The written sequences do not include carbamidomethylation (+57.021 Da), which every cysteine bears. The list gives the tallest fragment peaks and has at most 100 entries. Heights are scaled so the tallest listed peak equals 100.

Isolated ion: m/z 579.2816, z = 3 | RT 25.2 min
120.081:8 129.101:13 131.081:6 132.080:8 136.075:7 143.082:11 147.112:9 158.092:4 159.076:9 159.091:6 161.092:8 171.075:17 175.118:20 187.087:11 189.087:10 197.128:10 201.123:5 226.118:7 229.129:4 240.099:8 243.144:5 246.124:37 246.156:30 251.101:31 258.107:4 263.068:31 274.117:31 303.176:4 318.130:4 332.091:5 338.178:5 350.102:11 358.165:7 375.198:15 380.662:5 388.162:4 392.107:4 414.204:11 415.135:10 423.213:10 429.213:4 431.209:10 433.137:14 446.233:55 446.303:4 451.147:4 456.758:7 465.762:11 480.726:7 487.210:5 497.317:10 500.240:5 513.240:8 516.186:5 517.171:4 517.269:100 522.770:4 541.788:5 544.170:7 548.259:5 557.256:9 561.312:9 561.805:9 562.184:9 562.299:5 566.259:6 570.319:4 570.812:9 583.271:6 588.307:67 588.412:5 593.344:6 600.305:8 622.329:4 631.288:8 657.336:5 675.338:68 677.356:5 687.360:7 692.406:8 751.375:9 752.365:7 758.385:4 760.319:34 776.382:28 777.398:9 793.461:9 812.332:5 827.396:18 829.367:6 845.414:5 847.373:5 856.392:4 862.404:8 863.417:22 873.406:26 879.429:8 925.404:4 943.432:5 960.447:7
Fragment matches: y1 175.118, y2 246.156, y3 375.198, y4 446.233, y5 517.269, y6 588.307, y7 675.338, y7^2+ 338.178, y8 776.382, y9 863.417, b2 274.117, b3 388.162, b5 631.288, b6 760.319, b6^2+ 380.662, b7 873.406, b8 960.447, b8^2+ 480.726, y1-17 158.092, y2-17 229.129, y4-17 429.213, y5-17 500.240, y7-18 657.336, y8-18 758.385, y9-18 845.414, y9-18^2+ 423.213, b7-17 856.392, b8-17 943.432, b10-17^2+ 566.259, a2 246.124, int(SA-28) 131.081, int(AA) 143.082, int(SA) 159.076, int(ST-28) 161.092, int(ST-18) 171.075, int(ST) 189.087, int(LS) 201.123, int(NK) 243.144, int(ELST) 431.209, int(NKDE) 487.210, imm W 159.091
Top candidate: SWNKDELSTSAAAEAR
ID confidence: 0.99
Chemical formula: C72H114N22O28
Error: +3.3 ppm
Backbone bonds with an ion: 13 of 15
Protein: LIM zinc-binding domain-containing protein (tag-273, A0A061AD47)
Location: 444-459
Species: Caenorhabditis elegans
Neutral mass: 1734.823 Da
Stretches of unproven order: S1-W2, K4-D5

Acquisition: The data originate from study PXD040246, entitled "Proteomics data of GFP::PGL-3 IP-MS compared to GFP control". The sample material stems from Caenorhabditis elegans. Sample conditions: material: embryos; treatment: heat stress (26 °C); extract: GFP-Trap immunoprecipitation. Enzyme used for proteolysis: trypsin. Precursors were fragmented using HCD; instrument: Orbitrap Exploris 480.